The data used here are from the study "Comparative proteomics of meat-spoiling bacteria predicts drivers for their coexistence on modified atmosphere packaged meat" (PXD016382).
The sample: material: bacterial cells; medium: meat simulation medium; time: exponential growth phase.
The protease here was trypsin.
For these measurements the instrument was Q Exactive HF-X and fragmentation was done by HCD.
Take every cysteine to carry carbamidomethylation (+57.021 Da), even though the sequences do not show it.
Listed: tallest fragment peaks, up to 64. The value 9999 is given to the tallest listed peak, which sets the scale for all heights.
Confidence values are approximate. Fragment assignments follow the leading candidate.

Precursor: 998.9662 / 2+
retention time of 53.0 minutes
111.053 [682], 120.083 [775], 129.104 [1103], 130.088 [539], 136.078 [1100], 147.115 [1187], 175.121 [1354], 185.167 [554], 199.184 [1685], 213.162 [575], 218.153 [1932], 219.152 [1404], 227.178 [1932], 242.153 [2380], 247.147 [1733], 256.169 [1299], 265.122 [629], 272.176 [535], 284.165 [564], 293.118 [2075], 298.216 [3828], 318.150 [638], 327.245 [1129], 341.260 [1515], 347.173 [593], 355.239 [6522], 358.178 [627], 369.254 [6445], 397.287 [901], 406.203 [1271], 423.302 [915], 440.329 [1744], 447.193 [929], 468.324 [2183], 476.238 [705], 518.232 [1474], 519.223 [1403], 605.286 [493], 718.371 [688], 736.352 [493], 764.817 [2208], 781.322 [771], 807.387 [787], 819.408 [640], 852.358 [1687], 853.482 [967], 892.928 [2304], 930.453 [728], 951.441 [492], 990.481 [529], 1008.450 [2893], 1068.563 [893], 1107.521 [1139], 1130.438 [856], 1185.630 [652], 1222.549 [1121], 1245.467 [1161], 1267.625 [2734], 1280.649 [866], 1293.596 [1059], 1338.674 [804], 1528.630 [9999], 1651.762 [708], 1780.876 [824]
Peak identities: 175.121 y1, 347.173 y3, 519.223 y5, 781.322 y7, 852.358 y8, 1008.450 y10, 1107.521 y11, 1222.549 y12, 1293.596 y13, 247.147 b2, 219.152 a2, 120.083 immonium F
Peptide matches:
* FVVDNEADVGVAFDGDGDR (confidence 0.99)
Chemical formula: C85H125N23O33; Mass error: +18.4 ppm; Matched intensity: 17%; Cleavages seen: 10 of 18; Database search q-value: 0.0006; Source protein: Phosphoglucosamine mutase (glmM, A0A1D2JTH2); Taxon: Brochothrix thermosphacta; Order not shown by the fragments: F1-V2, V3-E6, G10-V11, F13-D14, G15-D16, G17-D18
Further peaks fit a co-eluting peptide: YEIMYIVRPDIEEEAK, charge 2, m/z 999.51; its peaks: 147.115 y1, 218.153 y2, 293.118 b2, 406.203 b3, 476.238 y4, 605.286 y5, 718.371 y6, 930.453 y8, 1068.563 b8, 1185.630 y10, 1280.649 b10, 1780.876 b14